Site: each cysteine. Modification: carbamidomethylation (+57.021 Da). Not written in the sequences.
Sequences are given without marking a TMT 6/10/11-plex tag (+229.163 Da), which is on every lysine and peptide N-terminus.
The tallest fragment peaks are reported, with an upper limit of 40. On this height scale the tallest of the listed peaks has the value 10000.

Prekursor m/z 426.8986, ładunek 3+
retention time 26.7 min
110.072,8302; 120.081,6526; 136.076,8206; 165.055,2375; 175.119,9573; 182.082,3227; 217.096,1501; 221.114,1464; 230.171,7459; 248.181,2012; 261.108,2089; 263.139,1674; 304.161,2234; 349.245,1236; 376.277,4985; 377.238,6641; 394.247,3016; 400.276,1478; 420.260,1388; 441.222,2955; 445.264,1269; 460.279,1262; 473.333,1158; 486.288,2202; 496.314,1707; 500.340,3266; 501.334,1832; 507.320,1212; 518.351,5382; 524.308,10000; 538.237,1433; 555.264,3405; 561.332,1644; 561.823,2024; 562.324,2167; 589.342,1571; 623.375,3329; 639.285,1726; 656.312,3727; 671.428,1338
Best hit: FFVTNHER
Confidence: confident
Modified residues: only the fixed ones
Calculated monoisotopic mass: 1277.6720 Da
Error: +1.6 ppm
Protein: Mannose-binding protein A (Mbl1, P19999)
Position in protein: 128-135
Neutral mass: 1277.674 Da
Order not fixed by the main ion series: none
Peak labels: 110.072 = imm(H), 120.081 = imm(F), 175.119 = y_1, 221.114 = y_3^2+, 230.171 = cleaved tag, 304.161 = y_2, 349.245 = a_1, 377.238 = b_1, 441.222 = y_3, 496.314 = a_2, 524.308 = b_2, 538.237 = y_4-17, 555.264 = y_4, 623.375 = b_3, 639.285 = y_5-17, 656.312 = y_5

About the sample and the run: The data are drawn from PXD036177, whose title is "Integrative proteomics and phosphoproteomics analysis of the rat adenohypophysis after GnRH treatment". The sample is from Rattus norvegicus. Sample conditions: material: adenohypophysis; multiplexed conditions: negative control and GnRH (gonadorelin) treated. The peptides come from proteins digested with trypsin. Spectra were recorded on Q Exactive HF using HCD fragmentation.